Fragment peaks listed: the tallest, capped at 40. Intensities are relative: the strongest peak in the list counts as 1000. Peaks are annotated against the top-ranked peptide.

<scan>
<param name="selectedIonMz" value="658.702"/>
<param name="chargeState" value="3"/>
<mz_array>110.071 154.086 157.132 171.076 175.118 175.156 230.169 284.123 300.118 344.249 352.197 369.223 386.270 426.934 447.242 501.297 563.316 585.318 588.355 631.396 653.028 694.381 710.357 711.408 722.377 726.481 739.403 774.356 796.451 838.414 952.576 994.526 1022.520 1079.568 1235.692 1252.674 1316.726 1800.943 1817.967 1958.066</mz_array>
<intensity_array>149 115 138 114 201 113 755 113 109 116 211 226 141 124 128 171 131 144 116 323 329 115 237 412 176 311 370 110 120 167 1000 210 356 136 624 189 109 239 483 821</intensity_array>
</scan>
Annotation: {"immonium H": 110.071, "y1": 175.118, "whole tag": 230.169, "internal PGE": 284.123, "y3-NH3": 352.197, "y3": 369.223, "b1": 386.270, "b6++": 447.242, "b2": 501.297, "b3-NH3": 585.318, "parent-NH3+++": 653.028, "a4": 711.408, "b4-NH3": 722.377, "y4": 726.481, "b4": 739.403, "y6": 952.576, "a7": 994.526, "b7": 1022.520, "y9": 1235.692}
Top hit: [TMT6plex]-RDTHPGEPEK[TMT6plex]PPR [near certain, 99%]
Modifications: a TMT 6/10/11-plex tag on the N-terminus and a TMT 6/10/11-plex tag on K10
Formula: C80[13C]8H142N24[15N]2O25
Backbone bonds with an ion: 8 of 12
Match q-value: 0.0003
Protein match: Myelin expression factor 2 (Myef2, Q8C854)
Protein positions: 25-37
Taxon: Mus musculus

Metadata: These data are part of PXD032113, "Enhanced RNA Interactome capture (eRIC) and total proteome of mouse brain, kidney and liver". Material from Mus musculus was analysed. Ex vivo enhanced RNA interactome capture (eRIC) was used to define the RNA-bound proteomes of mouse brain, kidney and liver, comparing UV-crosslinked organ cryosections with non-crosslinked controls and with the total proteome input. Experimental condition: strain: C57BL/6J; genotype: wild type. The proteins had been digested by trypsin. MS/MS acquired on Orbitrap Fusion Lumos.